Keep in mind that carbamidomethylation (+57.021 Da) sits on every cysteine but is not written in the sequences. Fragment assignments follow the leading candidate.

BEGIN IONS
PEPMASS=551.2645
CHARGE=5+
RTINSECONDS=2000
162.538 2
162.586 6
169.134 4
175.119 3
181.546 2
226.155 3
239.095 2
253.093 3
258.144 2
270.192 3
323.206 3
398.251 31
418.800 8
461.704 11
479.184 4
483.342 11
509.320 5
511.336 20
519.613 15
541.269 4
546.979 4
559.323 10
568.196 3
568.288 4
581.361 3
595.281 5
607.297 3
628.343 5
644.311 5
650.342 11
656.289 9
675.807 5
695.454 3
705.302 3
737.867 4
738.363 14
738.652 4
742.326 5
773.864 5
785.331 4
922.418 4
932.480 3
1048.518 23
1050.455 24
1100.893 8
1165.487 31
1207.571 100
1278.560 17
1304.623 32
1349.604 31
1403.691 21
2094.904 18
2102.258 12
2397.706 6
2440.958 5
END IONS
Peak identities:
253.093	int HD
258.144	y2-18
270.192	b2
398.251	b3
461.704	y8^2
483.342	a4
511.336	b4
541.269	y5
568.288	b15^3
595.281	b10-18^2
644.311	b11-17^2
656.289	y6
737.867	b13^2
785.331	y7
1050.455	y10
1165.487	y11
1207.571	b10
1278.560	y12
1304.623	b11
1349.604	y13
1403.691	b12
2094.904	y20-18
Best hit: RLQIEEGEHDPVALDGAHEN[Deamidated]GAHEK
Confidence: very strong, 98%
PTMs: deamidation on N20 | Formula: C115H178N36O43 | Monoisotopic mass: 2751.2848 Da | Mass error: +0.5 ppm | Precursor neutral mass: 2751.286 Da | Residues whose order the peaks leave open: R1-L2, E5-D10, G16-A17, G21-K25

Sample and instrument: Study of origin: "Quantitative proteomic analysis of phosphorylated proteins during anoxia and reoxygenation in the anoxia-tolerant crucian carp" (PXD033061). organism=Carassius carassius. Sample conditions: material: brain; extract: phosphopeptides (TiO2 enrichment). The proteins had been digested by trypsin. Mass spectrometer: Q Exactive.